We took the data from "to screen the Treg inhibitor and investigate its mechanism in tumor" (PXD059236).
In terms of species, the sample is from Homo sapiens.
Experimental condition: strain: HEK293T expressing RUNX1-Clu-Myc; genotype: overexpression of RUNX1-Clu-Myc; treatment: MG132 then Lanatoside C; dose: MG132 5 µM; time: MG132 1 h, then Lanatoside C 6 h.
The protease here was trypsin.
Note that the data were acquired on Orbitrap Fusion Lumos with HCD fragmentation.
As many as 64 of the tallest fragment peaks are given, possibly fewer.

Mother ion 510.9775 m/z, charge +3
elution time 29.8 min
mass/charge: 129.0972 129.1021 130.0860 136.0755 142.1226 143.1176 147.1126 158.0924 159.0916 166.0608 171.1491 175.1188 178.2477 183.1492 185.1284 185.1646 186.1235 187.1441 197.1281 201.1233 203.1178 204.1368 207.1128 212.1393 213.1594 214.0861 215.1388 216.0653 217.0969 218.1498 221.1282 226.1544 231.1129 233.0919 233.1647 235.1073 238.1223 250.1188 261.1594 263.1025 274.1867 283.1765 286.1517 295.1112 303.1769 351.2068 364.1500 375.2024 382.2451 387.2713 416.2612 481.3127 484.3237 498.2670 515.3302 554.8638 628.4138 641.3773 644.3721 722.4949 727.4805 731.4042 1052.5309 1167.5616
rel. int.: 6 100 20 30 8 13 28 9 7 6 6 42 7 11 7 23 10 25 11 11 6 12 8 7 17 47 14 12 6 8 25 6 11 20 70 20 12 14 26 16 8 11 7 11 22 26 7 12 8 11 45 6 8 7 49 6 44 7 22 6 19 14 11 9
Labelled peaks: 175.1188 [y1 +R] | 303.1769 [y3 +AG] | 416.2612 [y4 +L] | 515.3302 [y5 +V] | 628.4138 [y6 +L] | 727.4805 [y7 +V] | 554.8638 [y11++] | 295.1112 [b2 +FM(+15.99)] | 158.0924 [y1-NH3] | 286.1517 [y3-NH3] | 231.1129 [b2-CH4SO] | 641.3773 [b6-CH4SO] | 283.1765 [KPG internal] | 382.2451 [PGKV internal] | 481.3127 [PGKVV internal]
Leading candidate: FM(+15.99)KPGKVVLVLAGR
Certainty: firm
Alternatives: none
Modifications: oxidation on M2
Formula: C71H123N19O16S
Precursor error: -0.6 ppm
Backbone bonds with an ion: 8 of 13
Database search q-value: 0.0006
Source protein: Large ribosomal subunit protein eL27 (RPL27, P61353)
Residues whose order the peaks leave open: F1-M2, P4-V7, A12-G13